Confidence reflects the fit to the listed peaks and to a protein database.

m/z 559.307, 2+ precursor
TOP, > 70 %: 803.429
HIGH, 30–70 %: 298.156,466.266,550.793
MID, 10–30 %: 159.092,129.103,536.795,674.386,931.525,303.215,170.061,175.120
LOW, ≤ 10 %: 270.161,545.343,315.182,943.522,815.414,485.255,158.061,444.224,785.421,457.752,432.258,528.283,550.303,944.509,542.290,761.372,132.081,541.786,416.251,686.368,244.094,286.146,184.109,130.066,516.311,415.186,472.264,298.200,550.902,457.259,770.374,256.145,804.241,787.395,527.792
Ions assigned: {"159.092": "Imm-W", "175.120": "y1", "298.156": "b2-NH3", "303.215": "y2", "315.182": "b2", "432.258": "y3", "444.224": "b3", "457.259": "y7-H2O^2", "457.752": "y7-NH3^2", "466.266": "y7^2", "545.343": "y4", "550.303": "p-H2O^2", "550.793": "p-NH3^2", "674.386": "y5", "785.421": "y6-H2O", "803.429": "y6", "931.525": "y7"}
Hits:
1. WKEELEKR [99%]
Modifications: none
Formula: C50H80N14O15
Theoretical neutral mass: 1116.5928 Da
Matched intensity: 70%
Bonds covered: 7 of 7
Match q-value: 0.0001

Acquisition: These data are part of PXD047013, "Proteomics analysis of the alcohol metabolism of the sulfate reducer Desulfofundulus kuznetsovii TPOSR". The biological material was derived from Desulfofundulus sp. TPOSR. Conditions of this sample: strain: TPOSR (DSM 110707); genome: GCF_011393055.1; material: cells; treatment: lactate (20 mM) as electron donor; time: mid-exponential phase. enzyme=trypsin. Mass spectrometer: Orbitrap Exploris 480. Fragmentation method: HCD.